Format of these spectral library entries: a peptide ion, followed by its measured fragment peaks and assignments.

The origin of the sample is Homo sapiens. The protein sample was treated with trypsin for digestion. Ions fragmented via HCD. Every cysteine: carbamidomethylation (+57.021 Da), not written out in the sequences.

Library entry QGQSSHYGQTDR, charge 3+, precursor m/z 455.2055
101.07   23 = a1
110.07   63 = imm H
127.09   53
129.07   6
129.10   7
130.09   5
136.08   44 = imm Y
140.08   5
141.07   20
147.11   5
155.08   41
168.08   11 = b2-H2O
169.06   35 = b2-NH3
171.08   8
175.12   48 = y1
186.09   24 = b2
199.07   5
225.10   18 = internal SH
252.13   5
261.16   5
273.14   5 = internal HY-CO
290.13   22
294.12   5 = internal SSH-H2O
295.13   5
296.14   6 = b3-H2O
297.12   16 = b3-NH3
301.13   5 = internal HY
304.13   21 = b6-H2O(2+)
312.13   8 = internal SSH
339.13   5
341.18   11
378.19   7
388.16   5 = internal SHY
391.19   25 = y3
395.17   9
423.16   10
434.18   8
438.70   30 = y7(2+)
443.53   6
449.20   30 = precursor-H2O(3+)
452.19   16
470.20   8 = b5-H2O
482.22   12 = y8(2+)
495.22   6
502.23   8 = y4-NH3
519.25   13 = y4
525.73   20 = y9(2+)
536.25   5
559.25   13 = y5-NH3
572.74   11
576.27   100 = y5
579.26   6
580.76   5 = y10-H2O(2+)
581.25   27 = y10-NH3(2+)
589.25   6
607.26   12 = b6-H2O
618.28   9 = y11(2+)
635.32   5
658.32   27
722.31   9 = y6-NH3
737.36   6
739.34   97 = y6
755.37   70
876.40   8 = y7
Certainty: secure, 99%

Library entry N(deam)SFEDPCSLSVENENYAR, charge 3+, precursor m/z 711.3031
101.07   5
102.06   12 = imm E
110.07   16
116.07   4
120.08   60 = imm F
129.07   5
129.10   12
130.09   5
133.04   5 = imm C(cam)
136.08   30 = imm Y
147.11   7
157.06   5
159.11   19 = internal SV-CO
173.13   12 = internal SL-CO
175.12   31 = y1
187.11   7 = internal SV
201.12   15 = internal SL
203.07   7 = b2
209.81   27
209.82   14
226.08   4 = internal EN-H2O
244.09   6 = internal EN
246.16   11 = y2
249.12   6 = internal FE-CO
256.17   20
258.09   17 = internal PC
277.12   5 = internal FE
327.11   7 = internal PCS-H2O
332.12   15 = b3-H2O
345.12   12 = internal PCS
392.14   6 = internal FED
409.22   14 = y3
415.16   14
424.16   5
479.18   6 = b4
506.24   6 = y4-NH3
523.22   5
523.26   35 = y4
527.23   11
545.24   5 = internal PCSLS
576.19   12 = b5-H2O
593.32   5
594.20   28 = b5
642.26   5
647.31   5
652.31   24 = y5
749.32   4 = y6-NH3
760.28   5
766.35   70 = y6
769.85   4 = y13(2+)
851.29   13 = b7
877.38   13 = y7-H2O
878.37   18 = y7-NH3
895.39   100 = y7
920.31   19 = b8-H2O
938.32   24 = b8
939.44   5
994.46   42 = y8
1051.41   12 = b9
1064.47   12 = y9-NH3
1081.49   71 = y9
1120.43   12 = b10-H2O
1195.55   5
1281.61   5 = y11
Certainty: secure, 99%

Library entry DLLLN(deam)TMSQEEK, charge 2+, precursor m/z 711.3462
101.07   4 = imm Q
102.06   2 = imm E
110.07   6
120.08   11
129.10   11 = y1-H2O
130.09   4 = y1-NH3
136.08   7
147.11   9 = y1
169.13   1
173.13   1
175.12   3
183.11   5
187.11   1
187.14   1
199.18   11 = internal LL-CO
201.12   72 = a2
215.14   4
216.10   3 = internal SQ
227.18   6 = internal LL
229.12   100 = b2
237.14   4
239.11   5
240.13   1
258.11   1 = internal QE
258.15   3 = y2-H2O
276.16   4 = y2
291.17   4
297.18   6
314.21   1 = a3
324.19   1 = b3-H2O
342.20   48 = b3
373.21   1
387.19   3 = y3-H2O
405.20   3 = y3
406.19   3
455.28   1 = b4
505.27   2
516.25   1
533.26   5 = y4
540.75   5 = y9(2+)
607.36   2
620.29   11 = y5
626.27   1
634.30   5
653.81   2
679.80   1
733.37   1
746.41   3
751.33   12 = y6
805.33   1
820.41   5
821.29   1
852.38   13 = y7
901.44   3
930.47   1
934.39   1
949.39   4 = y8-H2O
950.38   5 = y8-NH3
967.40   71 = y8
1049.50   4
1062.47   4 = y9-H2O
1080.49   42 = y9
1082.48   5
1193.57   5 = y10
Certainty: secure, 99%